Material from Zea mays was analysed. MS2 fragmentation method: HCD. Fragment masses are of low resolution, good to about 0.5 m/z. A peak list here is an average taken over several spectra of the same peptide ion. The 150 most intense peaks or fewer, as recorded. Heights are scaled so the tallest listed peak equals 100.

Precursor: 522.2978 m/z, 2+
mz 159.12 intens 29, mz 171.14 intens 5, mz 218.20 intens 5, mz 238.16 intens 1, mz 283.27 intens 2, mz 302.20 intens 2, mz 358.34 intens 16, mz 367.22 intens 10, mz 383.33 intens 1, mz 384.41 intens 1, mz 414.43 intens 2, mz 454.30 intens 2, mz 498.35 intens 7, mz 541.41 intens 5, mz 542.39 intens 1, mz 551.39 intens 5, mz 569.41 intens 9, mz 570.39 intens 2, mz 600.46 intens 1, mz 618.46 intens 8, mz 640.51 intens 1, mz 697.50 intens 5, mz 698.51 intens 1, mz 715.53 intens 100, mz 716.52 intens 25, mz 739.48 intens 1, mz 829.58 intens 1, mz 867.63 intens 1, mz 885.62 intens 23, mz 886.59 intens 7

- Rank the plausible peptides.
  SAGLPWTLAK
Match confidence: secure, 99%

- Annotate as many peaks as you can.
  218.20 = y(2); 358.34 = y(6)²⁺; 414.43 = y(4)-H2O; 600.46 = y(5)-H2O; 618.46 = y(5); 697.50 = y(6)-H2O; 715.53 = y(6); 716.52 = y(6)+i; 867.63 = y(8)-H2O; 885.62 = y(8); 886.59 = y(8)+i

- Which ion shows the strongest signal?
  m/z 715.53 is due to y(6), that is, the last 6 residues (PWTLAK), charge 1+.

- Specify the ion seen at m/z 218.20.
  It is y(2) at m/z 218.20: the last 2 residues (AK), charge 1+.